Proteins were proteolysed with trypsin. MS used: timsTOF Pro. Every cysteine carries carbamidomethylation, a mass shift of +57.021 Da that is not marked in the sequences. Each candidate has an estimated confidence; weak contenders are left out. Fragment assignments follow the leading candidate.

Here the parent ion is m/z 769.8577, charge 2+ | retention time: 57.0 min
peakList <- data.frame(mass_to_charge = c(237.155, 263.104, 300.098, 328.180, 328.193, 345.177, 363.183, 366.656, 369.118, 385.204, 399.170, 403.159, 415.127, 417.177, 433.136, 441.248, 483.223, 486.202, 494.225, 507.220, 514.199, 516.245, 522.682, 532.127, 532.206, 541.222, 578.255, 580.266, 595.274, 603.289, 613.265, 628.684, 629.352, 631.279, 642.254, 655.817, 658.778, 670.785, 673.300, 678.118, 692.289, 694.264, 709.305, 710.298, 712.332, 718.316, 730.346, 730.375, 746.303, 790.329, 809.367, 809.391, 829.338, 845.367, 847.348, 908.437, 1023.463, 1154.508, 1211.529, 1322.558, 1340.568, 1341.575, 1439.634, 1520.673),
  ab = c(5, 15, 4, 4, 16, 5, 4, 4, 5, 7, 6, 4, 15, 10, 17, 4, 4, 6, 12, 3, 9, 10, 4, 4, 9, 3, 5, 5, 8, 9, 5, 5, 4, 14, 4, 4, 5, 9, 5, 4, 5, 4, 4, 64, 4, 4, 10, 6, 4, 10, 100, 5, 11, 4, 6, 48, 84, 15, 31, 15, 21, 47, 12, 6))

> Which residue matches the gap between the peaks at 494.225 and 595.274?
Observed difference: 101.049. Matching residue: threonine (T). Residue mass: 101.048.

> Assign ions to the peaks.
809.37 y7+ | 1023.46 y9+ | 710.30 y6+ | 908.44 y8+ | 1211.53 y11+ | 1340.57 y12+ | 433.14 internal EGMD | 328.19 b3+ | 1322.56 y12-H2O+ | 1154.51 y10+ | 631.28 b6+ | 494.23 y4+ | 1439.63 y13+ | 730.35 b7+ | 516.25 b5+ | 417.18 internal VEGM | 670.79 y12++ | 595.27 y5+ | 385.20 b4+ | 613.27 b6-H2O+ | 345.18 y3-H2O+ | 578.26 y5-NH3+ | 692.29 y6-H2O+ | 712.33 b7-H2O+ | 363.18 y3+

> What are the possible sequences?
VVEGMDVVDTMESK, almost certain, 99%

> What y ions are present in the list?
y3, y4, y5, y6, y7, y8, y9, y10, y11, y12 and y13.

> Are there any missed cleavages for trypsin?
Missed cleavages: none.

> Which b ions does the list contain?
b3, b4, b5, b6 and b7.

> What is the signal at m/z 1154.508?
The signal at m/z 1154.508 corresponds to y10+, namely the last 10 residues (MDVVDTMESK), charge 1+.